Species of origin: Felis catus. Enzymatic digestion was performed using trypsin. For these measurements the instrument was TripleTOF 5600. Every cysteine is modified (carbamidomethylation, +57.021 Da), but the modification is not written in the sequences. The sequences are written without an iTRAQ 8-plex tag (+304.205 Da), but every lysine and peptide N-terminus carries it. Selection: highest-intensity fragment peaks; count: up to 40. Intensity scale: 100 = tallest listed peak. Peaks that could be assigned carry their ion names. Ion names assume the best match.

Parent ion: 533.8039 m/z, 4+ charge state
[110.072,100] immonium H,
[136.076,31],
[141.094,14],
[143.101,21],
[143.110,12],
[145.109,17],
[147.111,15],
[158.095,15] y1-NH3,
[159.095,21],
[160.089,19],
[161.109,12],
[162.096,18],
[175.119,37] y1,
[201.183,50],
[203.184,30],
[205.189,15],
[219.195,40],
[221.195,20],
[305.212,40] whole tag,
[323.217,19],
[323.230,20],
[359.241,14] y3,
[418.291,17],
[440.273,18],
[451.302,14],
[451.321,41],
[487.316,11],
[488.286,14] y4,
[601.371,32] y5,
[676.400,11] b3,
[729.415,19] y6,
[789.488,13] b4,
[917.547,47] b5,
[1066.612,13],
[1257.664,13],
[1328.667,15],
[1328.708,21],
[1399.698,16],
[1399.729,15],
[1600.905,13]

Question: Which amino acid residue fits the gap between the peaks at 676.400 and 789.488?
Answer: They sit 113.088 apart, and that matches leucine or isoleucine (L/I) (residue mass 113.084).

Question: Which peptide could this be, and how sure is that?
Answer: RNTIQFTHTQIEAIR
Chance of being right: 99%

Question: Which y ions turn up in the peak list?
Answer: y1, y3, y4, y5 and y6.

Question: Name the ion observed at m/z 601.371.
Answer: The peak at m/z 601.371 belongs to y5, i.e. the last 5 residues (IEAIR), charge 1+.

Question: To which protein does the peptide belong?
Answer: RNA helicase aquarius (AQR, A0ABI7ZMB0), residues 797 to 811.

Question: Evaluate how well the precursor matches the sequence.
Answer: m/z calculated: 533.8024. Resulting error: +2.8 ppm.